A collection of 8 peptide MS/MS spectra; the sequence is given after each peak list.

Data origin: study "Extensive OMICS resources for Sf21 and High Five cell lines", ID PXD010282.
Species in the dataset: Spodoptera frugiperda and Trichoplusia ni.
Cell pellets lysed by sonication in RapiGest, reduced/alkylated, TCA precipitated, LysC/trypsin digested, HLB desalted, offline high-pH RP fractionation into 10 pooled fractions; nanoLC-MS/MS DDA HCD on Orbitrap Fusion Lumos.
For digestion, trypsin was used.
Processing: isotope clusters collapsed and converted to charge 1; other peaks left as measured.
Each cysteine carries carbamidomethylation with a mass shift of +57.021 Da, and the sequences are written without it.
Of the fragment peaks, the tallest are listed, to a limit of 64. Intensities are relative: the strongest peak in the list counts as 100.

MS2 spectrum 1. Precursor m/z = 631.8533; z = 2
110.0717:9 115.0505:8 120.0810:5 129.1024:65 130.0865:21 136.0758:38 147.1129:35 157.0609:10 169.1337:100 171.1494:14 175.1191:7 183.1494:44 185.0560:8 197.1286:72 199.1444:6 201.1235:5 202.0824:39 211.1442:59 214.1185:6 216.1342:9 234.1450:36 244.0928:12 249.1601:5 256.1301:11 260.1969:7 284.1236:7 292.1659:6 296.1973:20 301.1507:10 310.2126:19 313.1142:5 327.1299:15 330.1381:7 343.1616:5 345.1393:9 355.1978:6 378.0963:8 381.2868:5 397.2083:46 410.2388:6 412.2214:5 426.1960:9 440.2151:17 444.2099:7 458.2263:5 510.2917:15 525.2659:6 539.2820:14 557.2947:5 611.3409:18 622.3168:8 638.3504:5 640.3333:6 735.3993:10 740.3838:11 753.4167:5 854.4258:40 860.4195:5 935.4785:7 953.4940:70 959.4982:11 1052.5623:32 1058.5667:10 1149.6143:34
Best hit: LPVVNETIYSK (99%)
Formula: C58H95N13O18
Theoretical neutral mass: 1261.6918 Da
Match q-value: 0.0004
Precursor neutral mass: 1261.692 Da
Matched peaks: 129.1024 -> y1-H2O, 130.0865 -> y1-NH3, 136.0758 -> immonium Y, 147.1129 -> y1, 169.1337 -> int. PV-CO, 171.1494 -> int. VV-CO, 183.1494 -> a2, 197.1286 -> int. PV, 199.1444 -> int. VV, 211.1442 -> b2, 214.1185 -> int. VN, 216.1342 -> y2-H2O, 234.1450 -> y2, 244.0928 -> int. NE, 296.1973 -> int. PVV, 310.2126 -> b3, 327.1299 -> int. NET-H2O, 343.1616 -> int. VNE, 345.1393 -> int. NET, 397.2083 -> y3, 410.2388 -> int. PVVN, 444.2099 -> int. VNET, 458.2263 -> int. NETI, 510.2917 -> y4, 539.2820 -> int. PVVNE, 611.3409 -> y5, 640.3333 -> int. PVVNET, 735.3993 -> b7-H2O, 740.3838 -> y6, 753.4167 -> b7, 854.4258 -> y7, 935.4785 -> y8-H2O, 953.4940 -> y8, 1052.5623 -> y9, 1149.6143 -> y10

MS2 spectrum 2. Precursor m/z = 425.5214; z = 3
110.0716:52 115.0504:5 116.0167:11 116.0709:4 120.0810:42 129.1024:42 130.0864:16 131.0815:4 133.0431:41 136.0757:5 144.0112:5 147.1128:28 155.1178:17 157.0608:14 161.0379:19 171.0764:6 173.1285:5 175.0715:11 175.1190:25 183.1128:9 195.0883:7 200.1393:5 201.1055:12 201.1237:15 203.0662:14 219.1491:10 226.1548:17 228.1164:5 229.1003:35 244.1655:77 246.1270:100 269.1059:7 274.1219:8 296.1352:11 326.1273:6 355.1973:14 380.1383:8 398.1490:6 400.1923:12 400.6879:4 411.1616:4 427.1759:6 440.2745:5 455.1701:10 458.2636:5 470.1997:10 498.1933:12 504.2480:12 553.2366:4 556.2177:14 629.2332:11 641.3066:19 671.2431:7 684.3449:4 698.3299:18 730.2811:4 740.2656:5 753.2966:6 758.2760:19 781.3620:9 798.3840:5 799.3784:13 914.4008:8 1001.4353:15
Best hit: CLSDTGHMEPK (99%)
Formula: C51H83N15O19S2
Theoretical neutral mass: 1273.5431 Da
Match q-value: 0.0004
Precursor neutral mass: 1273.542 Da
Matched peaks: 110.0716 -> immonium H, 129.1024 -> y1-H2O, 130.0864 -> y1-NH3, 133.0431 -> a1, 147.1128 -> y1, 173.1285 -> int. LS-CO, 175.0715 -> int. SD-CO, 183.1128 -> int. LS-H2O, 195.0883 -> int. GH, 201.1237 -> int. LS, 203.0662 -> int. SD, 226.1548 -> y2-H2O, 244.1655 -> y2, 246.1270 -> a2, 269.1059 -> int. HM, 274.1219 -> b2, 296.1352 -> int. TGH, 326.1273 -> int. GHM, 355.1973 -> y3-H2O, 380.1383 -> int. HME-H2O, 398.1490 -> int. HME, 400.1923 -> y7++, 411.1616 -> int. DTGH, 427.1759 -> int. TGHM, 455.1701 -> int. GHME, 504.2480 -> y4, 641.3066 -> y5, 698.3299 -> y6, 753.2966 -> b7-H2O, 781.3620 -> y7-H2O, 799.3784 -> y7, 914.4008 -> y8, 1001.4353 -> y9

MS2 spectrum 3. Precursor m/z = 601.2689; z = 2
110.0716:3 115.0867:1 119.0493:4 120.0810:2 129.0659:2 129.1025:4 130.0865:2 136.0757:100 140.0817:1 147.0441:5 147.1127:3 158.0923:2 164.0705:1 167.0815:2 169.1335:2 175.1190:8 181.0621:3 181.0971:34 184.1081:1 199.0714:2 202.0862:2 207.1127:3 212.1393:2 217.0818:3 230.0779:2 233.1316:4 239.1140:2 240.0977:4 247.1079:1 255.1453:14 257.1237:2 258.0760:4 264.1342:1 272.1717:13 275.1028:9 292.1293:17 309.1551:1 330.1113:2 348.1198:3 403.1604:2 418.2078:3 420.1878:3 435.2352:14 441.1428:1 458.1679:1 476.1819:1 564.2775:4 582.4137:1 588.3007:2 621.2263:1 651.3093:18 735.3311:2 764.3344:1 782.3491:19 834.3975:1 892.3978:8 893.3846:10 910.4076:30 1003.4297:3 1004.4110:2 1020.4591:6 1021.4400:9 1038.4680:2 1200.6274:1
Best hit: YQQMSEYPR (99%)
Formula: C52H76N14O17S
Theoretical neutral mass: 1200.5234 Da
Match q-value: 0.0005
Precursor neutral mass: 1200.523 Da
Matched peaks: 136.0757 -> immonium Y, 158.0923 -> y1-NH3, 175.1190 -> y1, 199.0714 -> int. SE-H2O, 217.0818 -> int. SE, 255.1453 -> y2-NH3, 257.1237 -> int. QQ, 264.1342 -> a2, 272.1717 -> y2, 275.1028 -> b2-NH3, 292.1293 -> b2, 330.1113 -> int. MSE-H2O, 348.1198 -> int. MSE, 403.1604 -> b3-NH3, 418.2078 -> y3-NH3, 420.1878 -> b3, 435.2352 -> y3, 476.1819 -> int. QMSE, 564.2775 -> y4, 651.3093 -> y5, 764.3344 -> y6-H2O, 782.3491 -> y6, 892.3978 -> y7-H2O, 893.3846 -> y7-NH3, 910.4076 -> y7, 1020.4591 -> y8-H2O, 1021.4400 -> y8-NH3, 1038.4680 -> y8

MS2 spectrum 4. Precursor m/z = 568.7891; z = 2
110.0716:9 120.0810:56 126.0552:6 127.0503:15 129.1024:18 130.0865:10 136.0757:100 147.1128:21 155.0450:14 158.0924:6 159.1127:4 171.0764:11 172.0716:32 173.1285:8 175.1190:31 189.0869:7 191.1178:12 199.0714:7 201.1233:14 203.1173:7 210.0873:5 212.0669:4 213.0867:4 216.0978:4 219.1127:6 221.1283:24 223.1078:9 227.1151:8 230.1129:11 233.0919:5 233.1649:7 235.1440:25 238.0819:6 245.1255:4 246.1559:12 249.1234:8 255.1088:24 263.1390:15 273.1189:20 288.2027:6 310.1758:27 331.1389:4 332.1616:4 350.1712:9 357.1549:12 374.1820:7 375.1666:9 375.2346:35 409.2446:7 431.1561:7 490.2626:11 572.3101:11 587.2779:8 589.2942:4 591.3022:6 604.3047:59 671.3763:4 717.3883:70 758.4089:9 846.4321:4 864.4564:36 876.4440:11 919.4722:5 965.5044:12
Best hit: GNTFINDSLR (99%)
Formula: C48H77N15O17
Theoretical neutral mass: 1135.5622 Da
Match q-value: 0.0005
Source protein: Protein CWC15 homolog (LOC126910826, A0A2H1WH32)
Location: 195-204
Taxon: Spodoptera frugiperda
Precursor neutral mass: 1135.564 Da
Matched peaks: 120.0810 -> immonium F, 155.0450 -> b2-NH3, 158.0924 -> y1-NH3, 172.0716 -> b2, 173.1285 -> int. SL-CO, 175.1190 -> y1, 201.1233 -> int. SL, 216.0978 -> int. NT, 221.1283 -> int. TF-CO, 245.1255 -> a3, 249.1234 -> int. TF, 255.1088 -> b3-H2O, 273.1189 -> b3, 288.2027 -> y2, 375.2346 -> y3, 490.2626 -> y4, 587.2779 -> y5-NH3, 604.3047 -> y5, 717.3883 -> y6, 864.4564 -> y7, 965.5044 -> y8

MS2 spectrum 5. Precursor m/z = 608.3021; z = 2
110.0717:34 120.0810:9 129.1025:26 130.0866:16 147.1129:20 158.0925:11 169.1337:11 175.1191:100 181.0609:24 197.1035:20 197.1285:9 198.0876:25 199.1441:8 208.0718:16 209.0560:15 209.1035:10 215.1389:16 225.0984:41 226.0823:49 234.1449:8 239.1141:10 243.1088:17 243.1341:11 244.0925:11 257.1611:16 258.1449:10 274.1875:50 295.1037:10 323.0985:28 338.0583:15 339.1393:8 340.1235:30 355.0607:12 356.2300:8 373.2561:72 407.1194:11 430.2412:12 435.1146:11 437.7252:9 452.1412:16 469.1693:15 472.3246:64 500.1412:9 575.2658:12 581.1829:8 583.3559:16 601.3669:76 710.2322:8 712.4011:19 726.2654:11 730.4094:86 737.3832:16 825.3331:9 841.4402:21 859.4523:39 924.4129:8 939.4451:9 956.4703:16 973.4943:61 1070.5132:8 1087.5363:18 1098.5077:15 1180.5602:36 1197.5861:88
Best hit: QNNEEEVVVR (99%)
Formula: C49H82N16O20
Theoretical neutral mass: 1214.5891 Da
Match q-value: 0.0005
Precursor neutral mass: 1214.590 Da
Matched peaks: 158.0925 -> y1-NH3, 175.1191 -> y1, 199.1441 -> int. VV, 225.0984 -> b2-H2O, 226.0823 -> b2-NH3, 243.1088 -> b2, 244.0925 -> int. NE, 257.1611 -> y2-NH3, 274.1875 -> y2, 339.1393 -> b3-H2O, 340.1235 -> b3-NH3, 356.2300 -> y3-NH3, 373.2561 -> y3, 469.1693 -> b4-NH3, 472.3246 -> y4, 583.3559 -> y5-H2O, 601.3669 -> y5, 712.4011 -> y6-H2O, 726.2654 -> b6-H2O, 730.4094 -> y6, 825.3331 -> b7-H2O, 841.4402 -> y7-H2O, 859.4523 -> y7, 924.4129 -> b8-H2O, 956.4703 -> y8-NH3, 973.4943 -> y8, 1070.5132 -> y9-NH3, 1087.5363 -> y9

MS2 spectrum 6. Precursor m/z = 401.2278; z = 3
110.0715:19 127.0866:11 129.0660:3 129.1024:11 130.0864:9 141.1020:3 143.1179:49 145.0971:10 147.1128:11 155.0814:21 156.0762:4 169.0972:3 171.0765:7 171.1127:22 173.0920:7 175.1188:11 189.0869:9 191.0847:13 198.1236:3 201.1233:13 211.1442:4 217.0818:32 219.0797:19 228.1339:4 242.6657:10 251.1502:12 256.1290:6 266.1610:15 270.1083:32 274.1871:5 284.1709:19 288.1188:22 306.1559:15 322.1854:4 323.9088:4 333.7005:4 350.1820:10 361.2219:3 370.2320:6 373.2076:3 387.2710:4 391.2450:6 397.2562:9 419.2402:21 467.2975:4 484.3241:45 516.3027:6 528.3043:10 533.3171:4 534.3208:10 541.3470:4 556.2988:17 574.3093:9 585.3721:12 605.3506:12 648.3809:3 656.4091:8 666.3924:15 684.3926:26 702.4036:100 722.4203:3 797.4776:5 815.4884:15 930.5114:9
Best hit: VATDLPAHLHK (99%)
Formula: C54H88N16O15
Theoretical neutral mass: 1200.6615 Da
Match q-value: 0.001
Precursor neutral mass: 1200.662 Da
Matched peaks: 110.0715 -> immonium H, 129.1024 -> y1-H2O, 130.0864 -> y1-NH3, 143.1179 -> a2, 147.1128 -> y1, 171.1127 -> b2, 266.1610 -> y2-H2O, 270.1083 -> int. ATD-H2O, 284.1709 -> y2, 288.1188 -> int. ATD, 306.1559 -> int. PAH, 322.1854 -> int. AHL, 397.2562 -> y3, 419.2402 -> int. LPAH, 516.3027 -> y4-H2O, 556.2988 -> int. PAHLH, 605.3506 -> y5, 702.4036 -> y6, 815.4884 -> y7, 930.5114 -> y8

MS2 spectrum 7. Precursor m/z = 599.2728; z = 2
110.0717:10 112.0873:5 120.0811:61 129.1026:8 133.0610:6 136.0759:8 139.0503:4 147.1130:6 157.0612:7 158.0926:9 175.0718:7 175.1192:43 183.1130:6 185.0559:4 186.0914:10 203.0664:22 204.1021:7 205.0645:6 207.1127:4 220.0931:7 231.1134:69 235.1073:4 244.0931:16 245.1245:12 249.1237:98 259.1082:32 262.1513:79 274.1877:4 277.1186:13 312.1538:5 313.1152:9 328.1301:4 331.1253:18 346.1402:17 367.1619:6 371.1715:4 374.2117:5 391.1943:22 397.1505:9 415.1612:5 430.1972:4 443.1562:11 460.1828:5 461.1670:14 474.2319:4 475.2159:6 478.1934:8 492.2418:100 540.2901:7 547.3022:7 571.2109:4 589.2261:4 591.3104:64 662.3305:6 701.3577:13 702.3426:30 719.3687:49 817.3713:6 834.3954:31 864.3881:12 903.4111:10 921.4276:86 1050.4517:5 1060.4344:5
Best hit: EFSDQVTESR (99%)
Formula: C49H76N14O21
Theoretical neutral mass: 1196.5309 Da
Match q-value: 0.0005
Precursor neutral mass: 1196.531 Da
Matched peaks: 112.0873 -> immonium R-NH3, 120.0811 -> immonium F, 158.0926 -> y1-NH3, 175.0718 -> int. SD-CO, 175.1192 -> y1, 185.0559 -> int. SD-H2O, 203.0664 -> int. SD, 207.1127 -> int. FS-CO, 235.1073 -> int. FS, 244.0931 -> int. DQ, 245.1245 -> y2-NH3, 249.1237 -> a2, 259.1082 -> b2-H2O, 262.1513 -> y2, 277.1186 -> b2, 313.1152 -> int. SDQ-H2O, 331.1253 -> int. SDQ, 346.1402 -> b3-H2O, 391.1943 -> y3, 430.1972 -> int. SDQV, 461.1670 -> b4-H2O, 474.2319 -> y4-H2O, 475.2159 -> y4-NH3, 478.1934 -> int. FSDQ, 492.2418 -> y4, 589.2261 -> b5-H2O, 591.3104 -> y5, 701.3577 -> y6-H2O, 702.3426 -> y6-NH3, 719.3687 -> y6, 817.3713 -> y7-NH3, 834.3954 -> y7, 903.4111 -> y8-H2O, 921.4276 -> y8

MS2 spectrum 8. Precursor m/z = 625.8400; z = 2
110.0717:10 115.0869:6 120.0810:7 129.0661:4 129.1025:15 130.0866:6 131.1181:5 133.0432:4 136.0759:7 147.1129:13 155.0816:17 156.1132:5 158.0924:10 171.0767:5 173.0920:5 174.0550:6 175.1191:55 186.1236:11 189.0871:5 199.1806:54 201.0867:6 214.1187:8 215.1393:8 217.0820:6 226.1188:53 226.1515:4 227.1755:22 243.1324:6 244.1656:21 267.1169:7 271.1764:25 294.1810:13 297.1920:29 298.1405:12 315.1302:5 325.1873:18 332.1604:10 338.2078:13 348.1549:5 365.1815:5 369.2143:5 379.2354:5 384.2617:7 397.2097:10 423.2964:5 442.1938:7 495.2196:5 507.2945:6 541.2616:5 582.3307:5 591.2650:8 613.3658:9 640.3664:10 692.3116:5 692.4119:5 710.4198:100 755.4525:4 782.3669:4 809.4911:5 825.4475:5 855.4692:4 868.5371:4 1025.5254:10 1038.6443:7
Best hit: TDPGAVPPALQGK (90%)
Formula: C55H91N15O18
Theoretical neutral mass: 1249.6667 Da
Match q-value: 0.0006
Precursor neutral mass: 1249.665 Da
Matched peaks: 129.1025 -> y1-H2O, 130.0866 -> y1-NH3, 147.1129 -> y1, 186.1236 -> y2-H2O, 189.0871 -> a2, 217.0820 -> b2, 226.1188 -> int. PGA, 294.1810 -> int. VPP, 325.1873 -> int. PGAV, 379.2354 -> int. PPAL, 442.1938 -> b5, 507.2945 -> int. PPALQ, 541.2616 -> b6, 613.3658 -> y6, 710.4198 -> y7, 809.4911 -> y8